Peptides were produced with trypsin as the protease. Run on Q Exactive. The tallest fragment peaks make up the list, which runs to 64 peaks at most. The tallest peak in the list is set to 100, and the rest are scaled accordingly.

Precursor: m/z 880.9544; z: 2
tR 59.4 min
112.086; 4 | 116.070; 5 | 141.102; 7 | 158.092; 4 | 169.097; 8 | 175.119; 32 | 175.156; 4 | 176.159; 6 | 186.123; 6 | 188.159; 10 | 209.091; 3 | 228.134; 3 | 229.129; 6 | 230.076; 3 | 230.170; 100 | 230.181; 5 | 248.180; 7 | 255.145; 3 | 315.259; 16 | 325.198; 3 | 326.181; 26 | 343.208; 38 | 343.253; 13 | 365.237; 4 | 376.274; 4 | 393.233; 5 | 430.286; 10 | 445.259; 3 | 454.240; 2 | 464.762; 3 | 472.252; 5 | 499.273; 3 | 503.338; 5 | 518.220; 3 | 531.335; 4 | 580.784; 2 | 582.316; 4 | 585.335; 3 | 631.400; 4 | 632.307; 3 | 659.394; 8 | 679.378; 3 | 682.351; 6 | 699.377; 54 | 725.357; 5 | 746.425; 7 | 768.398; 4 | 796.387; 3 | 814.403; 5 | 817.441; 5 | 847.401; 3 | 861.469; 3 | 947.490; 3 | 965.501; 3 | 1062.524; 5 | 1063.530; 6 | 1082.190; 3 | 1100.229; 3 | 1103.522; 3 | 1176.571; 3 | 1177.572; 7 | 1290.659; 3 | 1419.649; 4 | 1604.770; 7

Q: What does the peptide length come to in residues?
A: The peptide has 14 residues.

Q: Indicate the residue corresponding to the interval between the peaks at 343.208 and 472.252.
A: Difference 129.044, in line with glutamate (E) (residue mass 129.043).

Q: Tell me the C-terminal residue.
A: R, that is, arginine.

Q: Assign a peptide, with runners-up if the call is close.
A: {"(+229.16)-LSTQSNSN(+0.98)NIEPAR": "99%"}

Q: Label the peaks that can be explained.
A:
ion	m/z
tag ion	230.170
y6	699.377
y3	343.208
y1	175.119
y3-NH3	326.181
a1	315.259
b1	343.253
b2	430.286
b4	659.394
internal PA	169.097
b5	746.425
internal PA-CO	141.102
y2-NH3	229.129
y6-NH3	682.351
b8+i	1063.530
y4	472.252
a3	503.338
b8	1062.524
y7	814.403
y1-NH3	158.092
a4	631.400
b3	531.335
Imm-R-NH3	112.086
y5	585.335
y7-H2O	796.387
b9	1176.571
y3-H2O	325.198
internal NI	228.134
b7	947.490
internal N(+0.98)N	230.076
y4-H2O	454.240

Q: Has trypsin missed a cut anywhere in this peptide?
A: None.

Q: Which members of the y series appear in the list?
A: y1, y3, y4, y5, y6 and y7.

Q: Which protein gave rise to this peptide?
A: E3 ubiquitin-protein ligase TRIP12 (TRIP12, Q14669), residues 1053 to 1066.

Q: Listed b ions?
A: b1, b2, b3, b4, b5, b7, b8 and b9.